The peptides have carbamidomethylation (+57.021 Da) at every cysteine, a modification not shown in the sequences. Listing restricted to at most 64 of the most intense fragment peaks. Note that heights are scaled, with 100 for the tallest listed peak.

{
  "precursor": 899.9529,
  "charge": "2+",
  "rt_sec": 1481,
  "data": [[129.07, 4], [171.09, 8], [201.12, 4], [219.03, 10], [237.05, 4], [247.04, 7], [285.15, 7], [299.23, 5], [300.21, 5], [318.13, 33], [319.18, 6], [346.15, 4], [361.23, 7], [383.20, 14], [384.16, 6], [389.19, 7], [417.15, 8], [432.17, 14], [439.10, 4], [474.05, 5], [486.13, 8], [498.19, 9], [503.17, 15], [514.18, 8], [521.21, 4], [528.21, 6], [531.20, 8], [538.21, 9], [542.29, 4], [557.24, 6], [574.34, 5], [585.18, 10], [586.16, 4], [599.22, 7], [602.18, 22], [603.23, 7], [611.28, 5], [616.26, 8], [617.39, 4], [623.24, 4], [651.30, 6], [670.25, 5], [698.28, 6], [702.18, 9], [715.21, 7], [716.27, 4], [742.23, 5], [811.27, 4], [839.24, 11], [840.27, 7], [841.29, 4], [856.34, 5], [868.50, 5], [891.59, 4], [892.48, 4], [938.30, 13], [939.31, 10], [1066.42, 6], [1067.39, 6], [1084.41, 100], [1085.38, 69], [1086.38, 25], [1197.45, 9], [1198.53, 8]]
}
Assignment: VAM(+15.99)VNAIPMNMLDHVK
Assignment confidence: 99%
Modifications: oxidation on M3
Chemical formula: C77H131N21O22S3
Share of listed intensity explained: 62%
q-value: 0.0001
Protein: FACT complex subunit spt16 (dre4, Q8IRG6)
Residues: 874-889
Species: Drosophila melanogaster
Measured neutral mass: 1797.891 Da
Order not shown by the fragments: V1-A2, P8-M9, H14-K16
Ion assignments:
y1-18 129.07
b2 171.09
b3-18 300.21
b3 318.13
y3 383.20
a4 389.19
b4 417.15
y4 498.19
a5 503.17
b5-17 514.18
b5 531.20
a6 574.34
b6-17 585.18
b6-17+i 586.16
y10^2 599.22
b6 602.18
b6+i 603.23
y5 611.28
b7-17 698.28
b7 715.21
b7+i 716.27
y6 742.23
y7 856.34
y9-18 1066.42
y9 1084.41
y9+i 1085.38
y10 1197.45
y10+i 1198.53

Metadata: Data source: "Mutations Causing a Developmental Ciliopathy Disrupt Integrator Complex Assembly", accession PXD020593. Species in the dataset: Drosophila melanogaster and Homo sapiens. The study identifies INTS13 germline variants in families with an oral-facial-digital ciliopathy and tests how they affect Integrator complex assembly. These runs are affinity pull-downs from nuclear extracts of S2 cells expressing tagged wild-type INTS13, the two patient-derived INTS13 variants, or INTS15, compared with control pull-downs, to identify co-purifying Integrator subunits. Nuclear extracts, anti-FLAG agarose immunoprecipitation, S-Trap digestion with trypsin; nanoLC-MS/MS on C18 PepMap column, Orbitrap Fusion, positive mode top-speed DDA with ion-trap CID MS/MS, label free. Recorded for this sample: strain: S2. The digestion used trypsin. Note that the instrument was Orbitrap Fusion. The fragment scans are low resolution (about ±0.5 m/z).